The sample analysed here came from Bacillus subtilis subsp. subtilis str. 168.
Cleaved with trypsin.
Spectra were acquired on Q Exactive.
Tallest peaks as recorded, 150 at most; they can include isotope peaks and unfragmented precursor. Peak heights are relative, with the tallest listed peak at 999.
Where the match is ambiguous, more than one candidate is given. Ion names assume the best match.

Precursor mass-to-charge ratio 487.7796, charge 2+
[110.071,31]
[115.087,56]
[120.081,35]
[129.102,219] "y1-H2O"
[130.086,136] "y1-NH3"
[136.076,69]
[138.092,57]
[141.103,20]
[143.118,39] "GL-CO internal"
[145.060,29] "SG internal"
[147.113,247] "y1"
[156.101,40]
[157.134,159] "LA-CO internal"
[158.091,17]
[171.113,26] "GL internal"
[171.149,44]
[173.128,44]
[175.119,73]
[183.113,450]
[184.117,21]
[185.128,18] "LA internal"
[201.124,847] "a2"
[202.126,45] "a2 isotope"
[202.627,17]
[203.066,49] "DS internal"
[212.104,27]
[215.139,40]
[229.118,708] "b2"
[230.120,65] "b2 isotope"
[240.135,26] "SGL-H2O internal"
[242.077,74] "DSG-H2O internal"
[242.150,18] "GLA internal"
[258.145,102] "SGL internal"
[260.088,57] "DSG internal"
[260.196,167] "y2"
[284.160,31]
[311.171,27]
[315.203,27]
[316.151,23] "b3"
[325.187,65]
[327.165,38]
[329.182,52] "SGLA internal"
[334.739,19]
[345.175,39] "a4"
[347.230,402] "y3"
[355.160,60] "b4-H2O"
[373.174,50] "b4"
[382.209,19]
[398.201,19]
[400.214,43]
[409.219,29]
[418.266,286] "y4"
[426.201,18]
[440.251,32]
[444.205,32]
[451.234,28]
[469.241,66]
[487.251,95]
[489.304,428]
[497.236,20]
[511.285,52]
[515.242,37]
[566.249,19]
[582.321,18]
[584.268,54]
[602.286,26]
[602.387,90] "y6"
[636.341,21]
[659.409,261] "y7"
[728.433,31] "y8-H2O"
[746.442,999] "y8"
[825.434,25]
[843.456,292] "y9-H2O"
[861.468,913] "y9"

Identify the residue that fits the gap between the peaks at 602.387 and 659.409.
Between the peaks lies a gap of 57.022, matching glycine (G), for which the residue mass is 57.021.

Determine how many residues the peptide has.
Number of residues: 10.

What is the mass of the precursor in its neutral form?
973.545 Da, the result of (m/z minus 1.00728) times 2.

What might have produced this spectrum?
IDSGLAASLK
Confidence in the match: 0.99

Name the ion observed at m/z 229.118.
What appears at m/z 229.118 is b2, namely the first 2 residues (ID), charge 1+.

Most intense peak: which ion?
The ion observed at m/z 746.442 is y8. It represents the last 8 residues (SGLAASLK), charge 1+.

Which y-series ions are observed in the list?
y1, y2, y3, y4, y6, y7, y8 and y9.